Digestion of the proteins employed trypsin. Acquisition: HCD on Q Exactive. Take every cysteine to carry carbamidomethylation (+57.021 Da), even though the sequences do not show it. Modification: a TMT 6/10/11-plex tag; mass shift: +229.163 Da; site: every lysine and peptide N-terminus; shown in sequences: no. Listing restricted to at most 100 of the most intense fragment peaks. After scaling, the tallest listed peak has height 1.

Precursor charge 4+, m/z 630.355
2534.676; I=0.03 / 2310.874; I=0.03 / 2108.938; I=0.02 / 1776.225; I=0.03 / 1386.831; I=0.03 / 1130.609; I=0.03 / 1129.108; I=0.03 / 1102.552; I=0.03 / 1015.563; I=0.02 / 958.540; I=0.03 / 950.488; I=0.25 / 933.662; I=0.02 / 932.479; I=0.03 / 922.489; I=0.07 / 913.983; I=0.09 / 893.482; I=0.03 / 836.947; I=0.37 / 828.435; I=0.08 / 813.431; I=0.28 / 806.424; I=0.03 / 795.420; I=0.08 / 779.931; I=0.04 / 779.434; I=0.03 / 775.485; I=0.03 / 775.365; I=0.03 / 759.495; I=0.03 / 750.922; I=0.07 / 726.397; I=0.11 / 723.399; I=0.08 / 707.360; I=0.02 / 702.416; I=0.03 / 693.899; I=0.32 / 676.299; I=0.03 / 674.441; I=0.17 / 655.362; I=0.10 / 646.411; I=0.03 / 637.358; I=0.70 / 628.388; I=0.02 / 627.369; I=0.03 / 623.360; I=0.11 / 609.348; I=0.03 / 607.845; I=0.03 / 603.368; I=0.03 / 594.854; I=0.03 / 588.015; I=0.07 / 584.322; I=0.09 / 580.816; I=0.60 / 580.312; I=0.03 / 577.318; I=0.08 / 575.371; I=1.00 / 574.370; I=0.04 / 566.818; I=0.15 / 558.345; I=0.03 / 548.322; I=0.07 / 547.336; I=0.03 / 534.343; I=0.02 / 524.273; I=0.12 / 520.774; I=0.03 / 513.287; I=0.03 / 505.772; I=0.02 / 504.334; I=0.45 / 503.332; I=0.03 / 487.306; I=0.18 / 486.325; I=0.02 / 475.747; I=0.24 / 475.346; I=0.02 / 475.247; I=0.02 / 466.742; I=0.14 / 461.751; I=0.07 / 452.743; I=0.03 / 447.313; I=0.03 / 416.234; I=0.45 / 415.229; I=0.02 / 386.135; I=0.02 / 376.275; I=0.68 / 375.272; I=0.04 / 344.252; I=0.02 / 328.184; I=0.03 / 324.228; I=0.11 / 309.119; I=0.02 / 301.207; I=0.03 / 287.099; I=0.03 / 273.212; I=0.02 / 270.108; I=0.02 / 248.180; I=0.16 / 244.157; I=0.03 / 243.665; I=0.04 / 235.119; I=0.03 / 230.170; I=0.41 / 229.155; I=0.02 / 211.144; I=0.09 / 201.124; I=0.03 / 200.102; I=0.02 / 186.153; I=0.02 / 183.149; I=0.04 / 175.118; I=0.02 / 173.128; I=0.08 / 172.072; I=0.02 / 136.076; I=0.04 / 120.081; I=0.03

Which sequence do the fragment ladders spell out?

Neutral mass 2517.391 Da (precursor m/z 630.355, 4+).

y ions: C-terminus first, starting mass water plus a proton (19.018):
y1 376.275: +357.257 = K(+229.16)
y2 504.334: +128.059 = Q
y3 575.371: +71.037 = A
y4 674.441: +99.070 = V
y5 775.485: +101.044 = T
From the final y ion to the whole peptide (MH+): 1742.91 = a stretch that the mass alone does not identify

b series, read from the N-terminus, starting from a proton (1.007):
b1 301.207: +300.200 = A with the terminal +229.16
b2 416.234: +115.027 = D
b3 513.287: +97.053 = P
b4 584.322: +71.035 = A
b5 655.362: +71.040 = A
b6 726.397: +71.035 = A
b7 813.431: +87.034 = S
b8 950.488: +137.057 = H

Joining the ladders at b 950.488 and y 775.485: 793.43 = a stretch that the mass alone does not identify

Reading, N- to C-terminus: ADPAAASH(793.43 Da)TVAQK (unresolved stretches are given as masses).

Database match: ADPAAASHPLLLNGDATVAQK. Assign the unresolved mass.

- PLLLNGDA: calculated 793.433, observed 793.43
The whole peptide comes to 2517.396 Da, against 2517.391 measured.

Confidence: almost certain
Labelled peaks: y1 376.275 | y2 504.334 | y3 575.371 | y4 674.441 | y5 775.485 | b1 301.207 | b2 416.234 | b3 513.287 | b4 584.322 | b5 655.362 | b6 726.397 | b7 813.431 | b8 950.488 | b8^2 475.747 | b9^2 524.273 | b10^2 580.816 | b11^2 637.358 | b12^2 693.899 | b13^2 750.922 | b14^2 779.434 | b15^2 836.947 | y2-18 486.325 | y2-17 487.306 | y2-17^2 244.157 | y3-17 558.345 | b7-18 795.420 | b8-18 932.479 | b8-18^2 466.742 | b15-17^2 828.435 | b17-18^2 913.983 | a1 273.212 | a5 627.369 | a8 922.489 | internal-NG 172.072 | internal-TV-28 173.128 | internal-PL-28 183.149 | internal-AQ 200.102 | internal-TV 201.124 | internal-PL 211.144 | internal-HP 235.119 | internal-NGD 287.099 | internal-PLL 324.228 | tag ion 230.170 | b14^2 iso1 779.931